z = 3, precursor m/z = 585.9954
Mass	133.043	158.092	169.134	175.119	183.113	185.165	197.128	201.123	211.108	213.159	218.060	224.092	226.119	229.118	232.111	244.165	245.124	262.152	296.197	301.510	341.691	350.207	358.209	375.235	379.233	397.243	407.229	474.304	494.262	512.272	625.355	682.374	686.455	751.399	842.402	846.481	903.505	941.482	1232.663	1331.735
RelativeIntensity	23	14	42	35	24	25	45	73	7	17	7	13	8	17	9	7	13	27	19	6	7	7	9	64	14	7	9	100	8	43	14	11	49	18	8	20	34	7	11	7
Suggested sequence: EVPVVTDLGC[+57.0215]VLVLSR
Chance of being right: 99%
Elemental formula: C77H134N20O24S
Monoisotopic mass: 1754.9601 Da
Mass error: +2.5 ppm
Explained intensity: 83%
Backbone bonds with an ion: 11 of 15
Order taken from the database: E1-V2, P3-V4, D7-L8, V11-L12
Assigned peaks: 133.043: immonium C(cam), 158.092: y1-NH3+, 169.134: internal-VP-CO, 175.119: y1+, 185.165: internal-VL-CO, 197.128: internal-VP, 201.123: a2+, 211.108: b2-H2O+, 213.159: internal-VL, 218.060: internal-GC[+57.0215], 229.118: b2+, 245.124: y2-NH3+, 262.152: y2+, 296.197: internal-VPV, 358.209: y3-NH3+, 375.235: y3+, 397.243: internal-PVVT, 407.229: b4-H2O+, 474.304: y4+, 512.272: internal-PVVTD, 625.355: b6+, 686.455: y6+, 846.481: y7+, 903.505: y8+, 1232.663: y11+, 1331.735: y12+

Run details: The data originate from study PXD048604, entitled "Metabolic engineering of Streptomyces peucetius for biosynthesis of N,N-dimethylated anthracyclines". The sample analysed here came from Streptomyces peucetius subsp. caesius. The digesting enzyme was trypsin. Measured on Q Exactive HF (HCD).